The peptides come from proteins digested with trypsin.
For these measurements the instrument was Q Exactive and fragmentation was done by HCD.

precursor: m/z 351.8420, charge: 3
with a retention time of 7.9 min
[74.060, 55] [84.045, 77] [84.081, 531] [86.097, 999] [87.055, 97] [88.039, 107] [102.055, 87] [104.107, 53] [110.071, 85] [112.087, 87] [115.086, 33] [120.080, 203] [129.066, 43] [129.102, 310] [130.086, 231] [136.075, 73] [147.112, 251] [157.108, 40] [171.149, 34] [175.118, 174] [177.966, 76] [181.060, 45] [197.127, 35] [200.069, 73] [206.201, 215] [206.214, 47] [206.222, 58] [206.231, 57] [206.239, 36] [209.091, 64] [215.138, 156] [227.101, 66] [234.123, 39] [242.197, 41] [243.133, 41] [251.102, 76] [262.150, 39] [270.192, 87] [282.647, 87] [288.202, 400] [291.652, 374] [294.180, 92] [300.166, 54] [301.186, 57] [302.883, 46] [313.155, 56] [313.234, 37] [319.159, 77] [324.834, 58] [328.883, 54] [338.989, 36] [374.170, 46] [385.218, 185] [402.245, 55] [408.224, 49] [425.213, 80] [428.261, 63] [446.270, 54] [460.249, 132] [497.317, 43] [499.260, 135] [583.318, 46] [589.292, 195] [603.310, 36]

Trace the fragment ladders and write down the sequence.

The 3+ precursor at m/z 351.8420 corresponds to a neutral mass of 1052.504 Da.

y ladder, read from the C-terminal end, beginning with water plus a proton (19.018):
y1 147.112: +128.094 = K
y2 294.180: +147.068 = F
y3 408.224: +114.044 = N
Going from the last y ion to the whole peptide (MH+): 645.29 = a stretch of undetermined residues

From the N-terminus, the b series, with one proton (1.007) as its origin:
b2 270.192: +269.185 = a gap that fits L/I + R (order open)
b3 385.218: +115.026 = D
b4 499.260: +114.042 = N

b 499.260 plus y 408.224 differs from the neutral mass plus two protons by 147.03 = M(+15.99)

Sequence with mass gaps: <gap 269.185>DNM[Oxidation]NFK.

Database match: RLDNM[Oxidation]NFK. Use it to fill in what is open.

- RL: calculated 269.185, observed 269.185
Total: 1052.507 Da calculated, 1052.504 Da from the precursor.

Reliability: 99%
Marked peaks:
- imm. L/I, 86.097
- imm. K-NH3, 84.081
- y1-H2O, 129.102
- y1, 147.112
- y1-NH3, 130.086
- imm. F, 120.080
- b3, 385.218
- b4, 499.260
- imm. D, 88.039
- imm. N, 87.055
- y2, 294.180
- b2, 270.192
- imm. R-NH3, 112.087
- y1++, 74.060
- y3, 408.224
- a2, 242.197